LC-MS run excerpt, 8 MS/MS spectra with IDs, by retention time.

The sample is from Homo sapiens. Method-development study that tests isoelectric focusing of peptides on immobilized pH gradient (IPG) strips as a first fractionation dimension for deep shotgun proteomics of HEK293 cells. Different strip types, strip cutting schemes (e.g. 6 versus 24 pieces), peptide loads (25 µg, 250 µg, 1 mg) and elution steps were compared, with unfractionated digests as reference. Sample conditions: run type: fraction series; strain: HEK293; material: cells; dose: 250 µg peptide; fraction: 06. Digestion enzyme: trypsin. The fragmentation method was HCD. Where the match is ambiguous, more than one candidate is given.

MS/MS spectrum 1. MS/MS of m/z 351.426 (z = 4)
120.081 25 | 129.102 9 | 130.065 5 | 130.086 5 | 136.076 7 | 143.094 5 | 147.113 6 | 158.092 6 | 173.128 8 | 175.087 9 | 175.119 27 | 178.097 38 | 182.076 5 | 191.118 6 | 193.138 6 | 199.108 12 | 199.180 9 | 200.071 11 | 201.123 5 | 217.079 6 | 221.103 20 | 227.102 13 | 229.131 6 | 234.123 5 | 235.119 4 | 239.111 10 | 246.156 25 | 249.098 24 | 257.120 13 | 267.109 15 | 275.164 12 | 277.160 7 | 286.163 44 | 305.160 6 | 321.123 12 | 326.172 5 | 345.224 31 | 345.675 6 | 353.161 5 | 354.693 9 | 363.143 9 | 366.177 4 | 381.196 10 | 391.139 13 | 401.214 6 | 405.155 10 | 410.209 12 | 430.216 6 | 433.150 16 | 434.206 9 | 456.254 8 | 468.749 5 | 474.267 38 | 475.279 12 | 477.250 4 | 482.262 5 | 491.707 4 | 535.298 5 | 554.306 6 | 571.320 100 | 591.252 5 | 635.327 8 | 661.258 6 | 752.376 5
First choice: (+42.01)-NFYVEHPEVAR
P(correct): 90%
Other contenders: none
Fragment ions: 120.081 [immonium F], 136.076 [immonium Y], 158.092 [y1-NH3], 175.119 [y1], 199.108 [int(PE-CO)], 227.102 [int(PE)], 229.131 [y2-NH3], 235.119 [int(HP)], 246.156 [y2], 249.098 [int(EH-H2O)], 267.109 [int(EH)], 277.160 [y5-H2O^2], 286.163 [y5^2], 326.172 [int(PEV)], 345.224 [y3], 354.693 [y6^2], 366.177 [int(VEH)], 410.209 [y7-H2O^2], 456.254 [y4-H2O], 468.749 [y8^2], 474.267 [y4], 571.320 [y5]

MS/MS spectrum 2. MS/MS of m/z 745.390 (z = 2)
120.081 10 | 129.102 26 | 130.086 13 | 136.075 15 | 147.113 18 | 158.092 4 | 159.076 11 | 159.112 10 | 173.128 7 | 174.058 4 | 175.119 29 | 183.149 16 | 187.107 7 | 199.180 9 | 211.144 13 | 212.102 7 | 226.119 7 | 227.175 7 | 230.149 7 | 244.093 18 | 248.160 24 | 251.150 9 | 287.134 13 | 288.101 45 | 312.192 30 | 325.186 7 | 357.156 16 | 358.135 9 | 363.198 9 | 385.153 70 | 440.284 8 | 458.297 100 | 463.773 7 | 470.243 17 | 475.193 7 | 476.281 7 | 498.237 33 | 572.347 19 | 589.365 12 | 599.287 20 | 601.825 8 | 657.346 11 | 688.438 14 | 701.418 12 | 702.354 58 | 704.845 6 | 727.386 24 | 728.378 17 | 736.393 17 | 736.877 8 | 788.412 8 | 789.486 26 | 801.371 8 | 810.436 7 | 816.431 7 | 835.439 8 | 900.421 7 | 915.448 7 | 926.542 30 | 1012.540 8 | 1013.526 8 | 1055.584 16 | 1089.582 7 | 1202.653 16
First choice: SAQFEHTVLITSR picked at isotope +1
P(correct): 90%
Other contenders: none
Fragment ions: 120.081 [immonium F], 158.092 [y1-NH3], 159.076 [b2], 175.119 [y1], 287.134 [b3], 363.198 [y3], 463.773 [y8^2], 476.281 [y4], 589.365 [y5], 601.825 [y10^2], 657.346 [y11-NH3^2], 688.438 [y6], 789.486 [y7], 900.421 [b8], 926.542 [y8], 1055.584 [y9], 1202.653 [y10]

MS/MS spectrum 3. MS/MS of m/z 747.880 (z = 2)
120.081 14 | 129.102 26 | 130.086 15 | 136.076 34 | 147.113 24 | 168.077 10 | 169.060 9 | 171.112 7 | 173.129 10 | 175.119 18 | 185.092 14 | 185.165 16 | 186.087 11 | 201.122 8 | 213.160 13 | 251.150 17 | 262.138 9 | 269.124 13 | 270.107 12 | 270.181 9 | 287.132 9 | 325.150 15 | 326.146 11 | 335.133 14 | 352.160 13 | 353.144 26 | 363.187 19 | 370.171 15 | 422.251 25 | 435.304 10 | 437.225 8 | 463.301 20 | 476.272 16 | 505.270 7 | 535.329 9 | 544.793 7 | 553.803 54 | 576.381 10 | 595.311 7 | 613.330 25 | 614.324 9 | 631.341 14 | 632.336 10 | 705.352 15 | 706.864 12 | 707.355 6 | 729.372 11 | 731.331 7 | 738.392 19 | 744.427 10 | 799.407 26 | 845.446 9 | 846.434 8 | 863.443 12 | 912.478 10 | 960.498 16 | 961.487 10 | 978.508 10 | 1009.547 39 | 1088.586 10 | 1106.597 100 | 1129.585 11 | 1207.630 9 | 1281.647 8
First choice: QGTTPPIWHLTDK picked at isotope +1
P(correct): 90%
Other contenders: none
Fragment ions: 129.102 [y1-H2O], 130.086 [y1-NH3], 147.113 [y1], 168.077 [b2-H2O], 169.060 [b2-NH3], 186.087 [b2], 251.150 [int(HL)], 262.138 [y2], 269.124 [b3-H2O], 270.107 [b3-NH3], 287.132 [b3], 363.187 [y3], 370.171 [b4-H2O], 476.272 [y4], 505.270 [y8^2], 544.793 [y9-H2O^2], 553.803 [y9^2], 595.311 [y5-H2O], 613.330 [y5], 738.392 [prec-H2O^2], 799.407 [y6], 863.443 [b8-H2O], 1009.547 [y8], 1088.586 [y9-H2O], 1106.597 [y9], 1207.630 [y10]

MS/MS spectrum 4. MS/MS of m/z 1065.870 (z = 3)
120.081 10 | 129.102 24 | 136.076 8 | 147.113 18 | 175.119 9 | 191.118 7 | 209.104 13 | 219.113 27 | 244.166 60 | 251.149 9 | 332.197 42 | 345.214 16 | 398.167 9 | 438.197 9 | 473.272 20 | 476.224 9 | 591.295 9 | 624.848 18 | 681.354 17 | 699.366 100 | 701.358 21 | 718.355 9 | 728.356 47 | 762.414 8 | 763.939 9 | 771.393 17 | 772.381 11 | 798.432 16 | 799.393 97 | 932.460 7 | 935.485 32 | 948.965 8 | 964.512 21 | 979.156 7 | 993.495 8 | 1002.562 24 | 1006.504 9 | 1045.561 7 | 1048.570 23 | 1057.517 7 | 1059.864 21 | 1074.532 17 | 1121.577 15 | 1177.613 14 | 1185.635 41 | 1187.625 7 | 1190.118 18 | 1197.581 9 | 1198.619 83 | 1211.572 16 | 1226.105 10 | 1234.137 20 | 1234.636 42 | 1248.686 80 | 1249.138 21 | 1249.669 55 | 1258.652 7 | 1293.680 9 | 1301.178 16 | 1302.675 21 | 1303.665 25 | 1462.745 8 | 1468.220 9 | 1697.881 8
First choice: AFLMQHAPANDYLVTSHIHLHVPEGATPK picked at isotope +1
P(correct): 90%
Other contenders: none
Fragment ions: 120.081 [immonium F], 129.102 [y1-H2O], 136.076 [immonium Y], 147.113 [y1], 191.118 [a2], 209.104 [int(HA)], 219.113 [b2], 244.166 [y2], 251.149 [int(HI)], 332.197 [b3], 345.214 [y3], 398.167 [int(PAND)], 473.272 [y5], 591.295 [b5], 681.354 [y7-H2O], 699.366 [y7], 728.356 [b6], 771.393 [a7], 798.432 [y8], 799.393 [b7], 935.485 [y9], 1048.570 [y10], 1059.864 [prec-NH3^3], 1185.635 [y11], 1198.619 [y22^2], 1234.137 [y23^2], 1234.636 [y23^2 iso1], 1302.675 [y24^2]

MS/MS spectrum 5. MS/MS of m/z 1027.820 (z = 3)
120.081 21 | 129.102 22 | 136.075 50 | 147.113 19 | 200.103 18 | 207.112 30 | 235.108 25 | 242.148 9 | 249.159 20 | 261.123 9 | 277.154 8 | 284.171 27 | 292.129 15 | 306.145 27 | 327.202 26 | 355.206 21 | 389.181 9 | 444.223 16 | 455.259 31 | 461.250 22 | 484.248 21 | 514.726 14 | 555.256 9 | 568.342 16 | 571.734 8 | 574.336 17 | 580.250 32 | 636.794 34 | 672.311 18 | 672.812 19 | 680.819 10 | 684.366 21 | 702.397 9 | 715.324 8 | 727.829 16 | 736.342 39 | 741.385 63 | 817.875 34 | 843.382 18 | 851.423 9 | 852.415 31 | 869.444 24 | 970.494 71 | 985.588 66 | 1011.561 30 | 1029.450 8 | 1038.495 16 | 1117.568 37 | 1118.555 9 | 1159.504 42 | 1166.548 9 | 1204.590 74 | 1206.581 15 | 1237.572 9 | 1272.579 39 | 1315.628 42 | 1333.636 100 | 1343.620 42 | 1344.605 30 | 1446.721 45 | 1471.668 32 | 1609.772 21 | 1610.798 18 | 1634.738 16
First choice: AYAANSHQGQMLAQYIESFTQGSIEAHK picked at isotope +1
P(correct): 90%
Other contenders: none
Fragment ions: 120.081 [immonium F], 129.102 [y1-H2O], 136.075 [immonium Y], 147.113 [y1], 200.103 [int(AQ)], 207.112 [a2], 235.108 [b2], 249.159 [int(YI-CO)], 277.154 [int(YI)], 284.171 [y2], 292.129 [int(QY)], 306.145 [b3], 355.206 [y3], 444.223 [int(QMLA)], 484.248 [y4], 514.726 [b10^2], 571.734 [b11-NH3^2], 580.250 [b11^2], 636.794 [b12^2], 672.311 [b13^2], 672.812 [b13^2 iso1], 684.366 [y6], 715.324 [b7], 727.829 [b14-NH3^2], 736.342 [b14^2], 741.385 [y7], 817.875 [b15^2], 843.382 [b8], 851.423 [y8-H2O], 852.415 [y8-NH3], 869.444 [y8], 970.494 [y9], 1117.568 [y10], 1159.504 [b11], 1204.590 [y11], 1272.579 [b12], 1315.628 [y12-H2O], 1333.636 [y12], 1343.620 [b13], 1446.721 [y13], 1471.668 [b14], 1609.772 [y14], 1634.738 [b15]

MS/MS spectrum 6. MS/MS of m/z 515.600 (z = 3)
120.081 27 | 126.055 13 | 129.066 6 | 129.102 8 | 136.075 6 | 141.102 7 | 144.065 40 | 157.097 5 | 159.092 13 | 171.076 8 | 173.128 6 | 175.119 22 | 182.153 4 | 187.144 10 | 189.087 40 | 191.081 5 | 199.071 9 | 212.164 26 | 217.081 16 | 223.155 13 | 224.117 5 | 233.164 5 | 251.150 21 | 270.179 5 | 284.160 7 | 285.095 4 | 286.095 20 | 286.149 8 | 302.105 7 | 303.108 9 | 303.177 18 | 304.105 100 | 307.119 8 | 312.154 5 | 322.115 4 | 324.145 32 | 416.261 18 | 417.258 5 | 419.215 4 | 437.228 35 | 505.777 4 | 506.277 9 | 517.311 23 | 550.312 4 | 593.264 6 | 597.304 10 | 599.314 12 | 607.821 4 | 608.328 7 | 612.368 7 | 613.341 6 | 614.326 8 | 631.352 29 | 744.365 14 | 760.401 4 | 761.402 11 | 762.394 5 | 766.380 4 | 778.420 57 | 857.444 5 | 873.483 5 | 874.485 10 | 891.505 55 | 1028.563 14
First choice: DTLWHLFNTLQR picked at isotope +1
P(correct): 90%
Other contenders: none
Fragment ions: 120.081 [immonium F], 159.092 [immonium W], 175.119 [y1], 189.087 [a2], 199.071 [b2-H2O], 217.081 [b2], 223.155 [int(HL-CO)], 251.150 [int(HL)], 286.149 [y2-NH3], 303.177 [y2], 312.154 [b3-H2O], 324.145 [int(WH)], 416.261 [y3], 437.228 [int(LWH)], 505.777 [y8-H2O^2], 506.277 [y8-NH3^2], 517.311 [y4], 550.312 [int(LWHL)], 599.314 [y9-NH3^2], 607.821 [y9^2], 608.328 [y9^2 iso1], 613.341 [y5-H2O], 614.326 [y5-NH3], 631.352 [y5], 766.380 [b6], 778.420 [y6], 874.485 [y7-NH3], 891.505 [y7], 1028.563 [y8]

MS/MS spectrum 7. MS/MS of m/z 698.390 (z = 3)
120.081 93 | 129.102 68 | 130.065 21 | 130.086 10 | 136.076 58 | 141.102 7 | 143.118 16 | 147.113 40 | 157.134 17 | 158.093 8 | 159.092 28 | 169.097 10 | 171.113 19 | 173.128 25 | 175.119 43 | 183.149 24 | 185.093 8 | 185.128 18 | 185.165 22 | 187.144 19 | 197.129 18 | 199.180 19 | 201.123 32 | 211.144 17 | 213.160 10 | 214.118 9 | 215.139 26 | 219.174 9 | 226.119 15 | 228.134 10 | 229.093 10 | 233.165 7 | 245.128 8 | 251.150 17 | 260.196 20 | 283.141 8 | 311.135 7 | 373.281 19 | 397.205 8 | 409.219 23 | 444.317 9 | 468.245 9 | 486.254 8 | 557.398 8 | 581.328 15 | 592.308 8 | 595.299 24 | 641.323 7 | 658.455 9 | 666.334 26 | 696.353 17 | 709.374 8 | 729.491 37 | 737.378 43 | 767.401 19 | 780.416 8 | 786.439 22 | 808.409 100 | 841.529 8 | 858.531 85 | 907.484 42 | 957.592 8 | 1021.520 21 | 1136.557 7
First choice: SALHWAAAVNNVEATLALLK picked at isotope +1
P(correct): 90%
Other contenders: none
Fragment ions: 129.102 [y1-H2O], 130.086 [y1-NH3], 143.118 [int(AV-CO)], 147.113 [y1], 157.134 [int(AL-CO)], 159.092 [immonium W], 171.113 [int(AV)], 185.128 [int(AL)], 187.144 [y3^2], 197.129 [int(TL-H2O)], 214.118 [int(VN)], 215.139 [int(TL)], 229.093 [int(NN)], 251.150 [int(LH)], 260.196 [y2], 373.281 [y3], 409.219 [b4], 444.317 [y4], 557.398 [y5], 595.299 [b5], 658.455 [y6], 666.334 [b6], 709.374 [a7], 729.491 [y7], 737.378 [b7], 780.416 [a8], 808.409 [b8], 858.531 [y8], 907.484 [b9], 957.592 [y9], 1021.520 [b10]

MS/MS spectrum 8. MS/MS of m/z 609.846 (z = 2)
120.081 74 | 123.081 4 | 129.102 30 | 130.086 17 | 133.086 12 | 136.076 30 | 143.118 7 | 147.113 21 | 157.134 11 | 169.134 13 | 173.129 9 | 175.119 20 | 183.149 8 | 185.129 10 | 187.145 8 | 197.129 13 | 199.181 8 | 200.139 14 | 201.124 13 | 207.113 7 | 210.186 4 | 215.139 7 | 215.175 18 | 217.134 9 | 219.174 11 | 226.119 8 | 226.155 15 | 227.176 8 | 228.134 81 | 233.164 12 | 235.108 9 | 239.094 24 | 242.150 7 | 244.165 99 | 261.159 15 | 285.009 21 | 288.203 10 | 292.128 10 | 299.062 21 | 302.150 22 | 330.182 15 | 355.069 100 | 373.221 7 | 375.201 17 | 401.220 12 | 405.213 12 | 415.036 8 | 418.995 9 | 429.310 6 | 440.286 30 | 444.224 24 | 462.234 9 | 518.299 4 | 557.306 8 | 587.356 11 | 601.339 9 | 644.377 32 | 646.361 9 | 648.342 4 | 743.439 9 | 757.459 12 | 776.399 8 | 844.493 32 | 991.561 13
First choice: (+43.01)-ALFSIGFPVPK
P(correct): 99%
Other contenders: none
Fragment ions: 120.081 [immonium F], 129.102 [y1-H2O], 130.086 [y1-NH3], 147.113 [y1], 169.134 [int(PV-CO)], 173.129 [int(SI-CO)], 197.129 [int(PV)], 200.139 [a2], 201.124 [int(SI)], 207.113 [int(FS-CO)], 226.155 [y2-H2O], 228.134 [b2], 233.164 [int(LF-CO)], 235.108 [int(FS)], 244.165 [y2], 261.159 [int(LF)], 302.150 [int(GFP)], 375.201 [b3], 401.220 [int(GFPV)], 405.213 [int(FSIG)], 440.286 [y4], 444.224 [b4-H2O], 462.234 [b4], 557.306 [b5-H2O], 587.356 [y5], 601.339 [prec-NH3^2], 644.377 [y6], 757.459 [y7], 844.493 [y8], 991.561 [y9]